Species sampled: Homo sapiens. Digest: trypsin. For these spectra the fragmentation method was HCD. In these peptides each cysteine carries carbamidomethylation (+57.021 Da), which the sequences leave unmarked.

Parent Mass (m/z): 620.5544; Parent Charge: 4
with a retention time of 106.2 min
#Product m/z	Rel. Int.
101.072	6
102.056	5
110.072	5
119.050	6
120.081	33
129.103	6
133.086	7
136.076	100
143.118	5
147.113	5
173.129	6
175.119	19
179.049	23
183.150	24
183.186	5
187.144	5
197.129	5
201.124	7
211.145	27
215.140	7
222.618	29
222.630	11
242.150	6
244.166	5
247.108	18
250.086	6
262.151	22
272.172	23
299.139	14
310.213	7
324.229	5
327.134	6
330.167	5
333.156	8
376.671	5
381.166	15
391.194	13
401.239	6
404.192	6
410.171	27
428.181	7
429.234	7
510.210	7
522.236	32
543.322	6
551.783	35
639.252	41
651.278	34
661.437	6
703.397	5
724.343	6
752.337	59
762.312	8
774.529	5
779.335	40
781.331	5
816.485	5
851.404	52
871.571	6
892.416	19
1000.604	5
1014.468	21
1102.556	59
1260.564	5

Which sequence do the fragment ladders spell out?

In neutral form, the 4+ precursor at m/z 620.5544 has a mass of 2478.188 Da.

y ions in order from the C-terminus, measured from water plus a proton (19.018):
y1 175.119: +156.101 = R
y2 262.151: +87.032 = S
y3 391.194: +129.043 = E
y4 522.236: +131.042 = M
y5 651.278: +129.042 = E
y6 779.335: +128.057 = Q
y7 892.416: +113.081 = L/I
y9 1102.556: +210.140 = a gap consistent with L/I + P
Delta mass, final y ion to intact peptide (MH+): 1376.64 = unidentified residues

Starting from a proton (1.007), the b series reads from the N-terminus:
b 381.166: +380.159 = unidentified residues
b 510.210: +129.044 = E
b 639.252: +129.042 = E
b 752.337: +113.085 = L/I
b 851.404: +99.067 = V
b 1014.468: +163.064 = Y

The complement of y 1102.556 lies 363.18 from b 1014.468: unidentified residues

These singly charged ions give only part of the sequence: {380.159}EELVY{363.18}{210.140}LQEMESR. Each L may be isoleucine.

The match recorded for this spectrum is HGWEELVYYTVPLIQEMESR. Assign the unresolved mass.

HGW accounts for the 380.159 gap (calc. 380.160).
YTV accounts for the 363.18 gap (calc. 363.179).
PL accounts for the 210.140 gap (calc. 210.137).
Total: 2478.189 Da calculated, 2478.188 Da from the precursor.

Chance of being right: 99%
Interpreted peaks: {"101.072": "Imm-Q", "102.056": "Imm-E", "110.072": "Imm-H", "136.076": "Imm-Y", "173.129": "int. TV-CO", "175.119": "y1", "183.150": "int. PL-CO", "197.129": "int. VP", "201.124": "int. TV", "211.145": "int. PL", "242.150": "int. IQ", "262.151": "y2", "299.139": "int. YY-CO", "310.213": "int. VPL", "324.229": "int. PLI", "327.134": "int. YY", "376.671": "b6^2", "381.166": "b3", "391.194": "y3", "410.171": "int. YYT-H2O", "428.181": "int. YYT", "510.210": "b4", "522.236": "y4", "551.783": "y9^2", "639.252": "b5", "651.278": "y5", "724.343": "a6", "752.337": "b6", "762.312": "y6-NH3", "779.335": "y6", "851.404": "b7", "892.416": "y7", "1014.468": "b8", "1102.556": "y9", "1260.564": "b10-H2O"}